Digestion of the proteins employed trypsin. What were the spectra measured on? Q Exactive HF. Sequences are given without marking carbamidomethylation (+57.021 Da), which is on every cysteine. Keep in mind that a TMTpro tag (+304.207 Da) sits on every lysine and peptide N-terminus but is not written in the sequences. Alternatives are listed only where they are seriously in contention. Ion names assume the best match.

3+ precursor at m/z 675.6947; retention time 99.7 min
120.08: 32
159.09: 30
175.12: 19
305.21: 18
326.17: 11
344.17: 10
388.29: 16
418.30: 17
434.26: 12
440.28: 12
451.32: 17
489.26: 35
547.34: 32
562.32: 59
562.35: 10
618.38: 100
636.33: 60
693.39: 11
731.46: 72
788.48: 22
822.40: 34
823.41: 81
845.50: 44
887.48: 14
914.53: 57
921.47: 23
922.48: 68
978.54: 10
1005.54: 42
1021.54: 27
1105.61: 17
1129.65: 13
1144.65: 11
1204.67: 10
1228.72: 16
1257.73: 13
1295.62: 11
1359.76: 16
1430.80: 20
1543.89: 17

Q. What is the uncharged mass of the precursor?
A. Taking the proton mass 1.00728 off the m/z and then multiplying by 3 gives 2024.062 Da.

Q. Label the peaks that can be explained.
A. {"y1+": 175.12, "y4+": 489.26, "y5+": 636.33, "y6+": 822.40, "y7+": 921.47, "b1+": 418.30, "b2+": 547.34, "b3+": 618.38, "b4+": 731.46, "b5+": 788.48, "b6+": 845.50, "b7+": 1005.54, "y2-NH3+": 344.17, "F immonium": 120.08, "W immonium": 159.09, "whole tag": 305.21}

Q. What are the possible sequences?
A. IEALGGCVVWFGAWR (99%)

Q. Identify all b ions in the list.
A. b1, b2, b3, b4, b5, b6 and b7.

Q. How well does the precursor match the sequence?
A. By calculation the m/z is 675.6948, which means an error of -0.2 ppm.